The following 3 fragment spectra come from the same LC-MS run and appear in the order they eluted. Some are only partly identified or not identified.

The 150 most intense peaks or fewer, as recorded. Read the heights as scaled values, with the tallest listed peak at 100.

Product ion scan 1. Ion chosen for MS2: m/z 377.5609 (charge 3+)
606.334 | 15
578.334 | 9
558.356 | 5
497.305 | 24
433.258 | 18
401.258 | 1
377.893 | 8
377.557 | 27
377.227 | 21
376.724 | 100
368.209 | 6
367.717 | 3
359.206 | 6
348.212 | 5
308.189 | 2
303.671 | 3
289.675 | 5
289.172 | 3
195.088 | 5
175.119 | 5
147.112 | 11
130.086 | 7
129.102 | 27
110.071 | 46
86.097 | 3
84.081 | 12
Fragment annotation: no ion series assigned
Hits: no peptide assigned

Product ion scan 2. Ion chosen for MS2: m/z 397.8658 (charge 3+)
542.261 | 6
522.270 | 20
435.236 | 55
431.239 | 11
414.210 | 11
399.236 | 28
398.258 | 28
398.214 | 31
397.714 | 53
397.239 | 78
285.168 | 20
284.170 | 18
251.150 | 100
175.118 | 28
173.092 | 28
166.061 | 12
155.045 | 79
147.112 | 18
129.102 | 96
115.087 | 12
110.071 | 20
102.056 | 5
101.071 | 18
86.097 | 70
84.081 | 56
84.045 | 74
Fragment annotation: y1 175.118, y3 435.236, y4 522.270, b2 285.168, b3 414.210, b4 542.261, Imm-E-H2O 84.045, Imm-Q 101.071, Imm-E 102.056
Hits:
1. RQEQQSPYR (prob. 0.95)
Precursor error: -3.1 ppm | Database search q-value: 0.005

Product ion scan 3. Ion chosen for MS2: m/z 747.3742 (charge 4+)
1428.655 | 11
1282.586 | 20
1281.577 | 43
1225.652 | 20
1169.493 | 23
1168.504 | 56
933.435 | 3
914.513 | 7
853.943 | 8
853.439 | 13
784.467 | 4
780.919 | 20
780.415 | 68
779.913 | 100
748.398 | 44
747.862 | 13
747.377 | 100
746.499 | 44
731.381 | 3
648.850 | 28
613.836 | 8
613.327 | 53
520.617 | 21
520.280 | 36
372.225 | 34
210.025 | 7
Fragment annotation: y3 372.225, y13++ 731.381, y14++ 779.913, y14+++ 520.280, y15++ 853.439, b10 1168.504, b11 1281.577, b12 1428.655, y14+++ 13C 520.617, y14++ 13C 780.415, y14++ 13C2 780.919, y15++ 13C 853.943, b11 13C 1282.586
Hits:
1. (-17.03)-QIDEWRGNGELFPYDKGDGNVIKPQK (prob. 0.60)

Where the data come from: The sample comes from Pseudomonas putida KT2440. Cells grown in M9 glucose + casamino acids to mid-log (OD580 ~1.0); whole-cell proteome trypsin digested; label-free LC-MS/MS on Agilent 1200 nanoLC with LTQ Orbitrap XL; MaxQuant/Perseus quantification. Sample conditions: strain: PaW85 (KT2440 isogenic); material: whole cells; genotype: truA deletion; medium: M9 glucose + casamino acids; time: mid-log phase. Digest: trypsin. Spectra were acquired on LTQ Orbitrap XL.